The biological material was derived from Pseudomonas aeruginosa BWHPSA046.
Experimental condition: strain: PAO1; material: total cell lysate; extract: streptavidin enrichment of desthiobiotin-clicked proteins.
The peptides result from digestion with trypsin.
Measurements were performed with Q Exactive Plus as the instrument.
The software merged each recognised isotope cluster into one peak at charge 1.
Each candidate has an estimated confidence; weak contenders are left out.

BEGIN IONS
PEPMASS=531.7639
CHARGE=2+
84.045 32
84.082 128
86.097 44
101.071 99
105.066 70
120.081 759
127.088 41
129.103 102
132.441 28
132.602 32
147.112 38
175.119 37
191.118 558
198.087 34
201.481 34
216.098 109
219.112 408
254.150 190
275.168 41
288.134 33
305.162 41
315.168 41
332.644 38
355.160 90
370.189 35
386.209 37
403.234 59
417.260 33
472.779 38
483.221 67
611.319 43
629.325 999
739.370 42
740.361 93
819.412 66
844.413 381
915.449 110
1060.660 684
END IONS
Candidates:
1) FASQPEQQK (confidence 0.99)
Precursor error: -0.9 ppm
Intensity explained: 76%
Backbone bonds with an ion: 6 of 8
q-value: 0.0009
Stretches of unproven order: S3-Q4, P5-E6
Fragment annotation: [(147.112, "y1"), (275.168, "y2"), (403.234, "y3"), (629.325, "y5"), (315.168, "y5^2"), (844.413, "y7"), (915.449, "y8"), (219.112, "b2"), (129.103, "y1-H2O"), (386.209, "y3-NH3"), (611.319, "y5-H2O"), (739.370, "y6-H2O"), (740.361, "y6-NH3"), (370.189, "y6-H2O^2"), (288.134, "b3-H2O"), (191.118, "a2"), (198.087, "internal SQ-H2O"), (216.098, "internal SQ"), (355.160, "internal QPE"), (483.221, "internal QPEQ"), (84.045, "immonium E-H2O"), (84.082, "immonium K-NH3"), (101.071, "immonium Q"), (120.081, "immonium F")]